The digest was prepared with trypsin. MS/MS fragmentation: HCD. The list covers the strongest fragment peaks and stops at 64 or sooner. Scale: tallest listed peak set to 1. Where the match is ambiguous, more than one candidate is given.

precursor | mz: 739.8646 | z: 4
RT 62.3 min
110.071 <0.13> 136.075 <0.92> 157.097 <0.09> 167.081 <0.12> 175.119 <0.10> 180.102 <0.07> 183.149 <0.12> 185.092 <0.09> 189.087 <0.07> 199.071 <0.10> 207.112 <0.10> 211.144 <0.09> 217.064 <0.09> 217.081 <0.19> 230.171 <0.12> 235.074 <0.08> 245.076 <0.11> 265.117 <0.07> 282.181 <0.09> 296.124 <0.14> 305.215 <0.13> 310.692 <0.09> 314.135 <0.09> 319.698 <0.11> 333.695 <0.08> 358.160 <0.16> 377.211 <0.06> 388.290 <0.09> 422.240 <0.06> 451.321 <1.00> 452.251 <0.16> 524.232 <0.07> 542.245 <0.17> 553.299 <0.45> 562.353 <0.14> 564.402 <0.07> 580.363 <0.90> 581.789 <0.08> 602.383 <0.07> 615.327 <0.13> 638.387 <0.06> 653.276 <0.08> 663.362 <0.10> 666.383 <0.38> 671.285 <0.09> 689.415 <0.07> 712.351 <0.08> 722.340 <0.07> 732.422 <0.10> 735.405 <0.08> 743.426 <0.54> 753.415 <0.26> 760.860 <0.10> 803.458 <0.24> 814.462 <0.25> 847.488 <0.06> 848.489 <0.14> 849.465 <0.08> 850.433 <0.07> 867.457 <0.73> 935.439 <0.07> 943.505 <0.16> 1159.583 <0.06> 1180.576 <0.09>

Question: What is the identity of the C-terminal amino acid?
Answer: Lysine [K].

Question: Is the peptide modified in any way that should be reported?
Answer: Yes, it bears a TMTpro tag on the N-terminus, oxidation on M1, oxidation on M13 and a TMTpro tag on K20.

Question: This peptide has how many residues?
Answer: Peptide length = 20 residues.

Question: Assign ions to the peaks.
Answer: 451.32 is y1+, 580.36 is y2+, 743.43 is y3+, 814.46 is y4+, 943.51 is y5+, 1159.58 is y7+, 452.25 is b1+, 553.30 is b2+, 666.38 is b3+, 753.42 is b4+, 867.46 is b5+, 1180.58 is b8+, 562.35 is y2-H2O+, 602.38 is b3-CH4SO+, 689.42 is b4-CH4SO+, 735.41 is b4-H2O+, 803.46 is b5-CH4SO+, 850.43 is b5-NH3+, 638.39 is a3+, 157.10 is internal PS-CO, 167.08 is internal PS-H2O, 185.09 is internal PS, 189.09 is internal SE-CO, 199.07 is internal SE-H2O, 217.06 is internal M[+15.9949]S-H2O, 217.08 is internal SE, 235.07 is internal M[+15.9949]S, 245.08 is internal DE, 296.12 is internal PSE-H2O, 314.14 is internal PSE, 358.16 is internal ELD, 542.25 is internal PSELD, 671.29 is internal PSELDE, 136.08 is Imm-Y, 305.22 is tag ion

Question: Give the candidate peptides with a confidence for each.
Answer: [+304.2071]-M[+15.9949]TLSNPSELDELM[+15.9949]SEEAYEK[+304.2071] - very high

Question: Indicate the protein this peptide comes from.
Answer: Glycine cleavage system H protein, mitochondrial (GCSH, P23434), residues 147 to 166.

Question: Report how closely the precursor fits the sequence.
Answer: The m/z calculates to 739.8629, so the error is +2.3 ppm.

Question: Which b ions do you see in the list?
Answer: b1, b2, b3, b4, b5 and b8.

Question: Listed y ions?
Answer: y1, y2, y3, y4, y5 and y7.